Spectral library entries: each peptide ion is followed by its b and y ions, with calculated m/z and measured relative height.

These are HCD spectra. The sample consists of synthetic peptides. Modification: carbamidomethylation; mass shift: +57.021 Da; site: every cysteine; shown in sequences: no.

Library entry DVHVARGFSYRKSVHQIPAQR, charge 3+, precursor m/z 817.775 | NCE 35
175.119 1.00 y1
226.119 0.06 b4++
303.178 0.04 y2
352.162 0.88 b3
374.215 0.02 y3
425.238 0.15 y7++
451.230 0.19 b4
471.267 0.54 y4
485.249 0.02 b9++
518.288 0.03 y9++
522.267 0.08 b5
582.336 0.07 y10++
584.352 0.20 y5
644.831 0.17 b11++
660.386 0.02 y11++
678.368 0.08 b6
708.878 0.09 b12++
712.410 0.32 y6
735.390 0.12 b7
752.394 0.05 b13++
785.434 0.06 y13++
801.929 0.05 b14++
849.469 0.28 y7
870.458 0.17 b15++
882.458 0.05 b8
887.479 0.23 y15++
934.487 0.20 b16++
948.537 0.08 y8
991.029 0.13 b17++
1035.569 0.11 y9
1075.074 0.05 b19++
1139.104 0.11 b20++
1163.664 0.07 y10

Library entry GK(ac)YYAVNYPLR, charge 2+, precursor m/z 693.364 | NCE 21
175.119 0.04 y1
228.134 1.00 b2
288.203 0.01 y2
385.256 0.44 y3
391.198 0.61 b3
548.319 0.21 y4
554.261 0.14 b4
579.801 0.12 y9++
625.298 0.20 b5
662.362 0.42 y5
664.854 0.04 y10++
724.366 0.18 b6
761.430 0.36 y6
832.468 0.45 y7
838.409 0.05 b7
995.531 0.62 y8
1001.473 0.12 b8
1158.594 0.75 y9
1211.609 0.01 b10

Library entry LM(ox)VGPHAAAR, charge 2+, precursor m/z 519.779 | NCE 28
175.119 0.10 y1
246.156 0.05 y2
261.127 0.63 b2
263.148 0.01 y5++
311.675 0.07 y6++
317.193 0.09 y3
340.185 0.19 y7++
360.195 0.18 b3
388.230 0.13 y4
389.720 0.58 y8++
417.217 0.10 b4
463.237 0.55 y9++
525.289 0.04 y5
622.342 0.44 y6
651.328 0.06 b6
679.363 0.86 y7
722.365 0.04 b7
778.432 1.00 y8
793.403 0.03 b8
864.440 0.04 b9

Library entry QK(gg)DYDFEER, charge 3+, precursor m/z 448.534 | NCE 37
175.119 0.69 y1
290.640 0.03 y4++
304.162 1.00 y2
371.204 0.04 b2
433.204 0.99 y3
486.231 0.04 b3
580.273 0.75 y4
649.294 0.02 b4
695.299 0.21 y5
764.321 0.01 b5
858.363 0.06 y6
973.390 0.07 y7

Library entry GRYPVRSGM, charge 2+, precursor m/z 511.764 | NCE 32
150.058 0.31 y1
207.080 0.17 y2
214.130 0.31 b2
294.112 0.07 y3
323.671 0.14 y6++
365.211 0.31 b6++
377.193 0.19 b3
405.202 0.17 y7++
437.238 0.07 b8++
450.213 0.10 y4
549.281 0.10 y5
573.314 0.21 b5
646.334 1.00 y6
809.397 0.79 y7

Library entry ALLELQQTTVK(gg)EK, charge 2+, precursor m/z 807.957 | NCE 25
147.113 0.10 y1
185.128 0.33 b2
276.155 0.20 y2
298.213 0.32 b3
427.255 0.66 b4
518.293 0.55 y3
538.291 0.08 y8++
540.339 0.30 b5
594.833 0.14 y9++
617.362 0.19 y4
659.354 0.25 y10++
668.398 0.23 b6
715.896 0.56 y11++
718.409 0.37 y5
772.438 0.06 y12++
796.456 0.17 b7
819.457 0.64 y6
897.504 0.09 b8
947.516 0.81 y7
1075.574 1.00 y8
1097.620 0.05 b10
1188.658 0.72 y9
1317.701 0.39 y10
1339.758 0.06 b11
1430.785 0.09 y11
1468.801 0.06 b12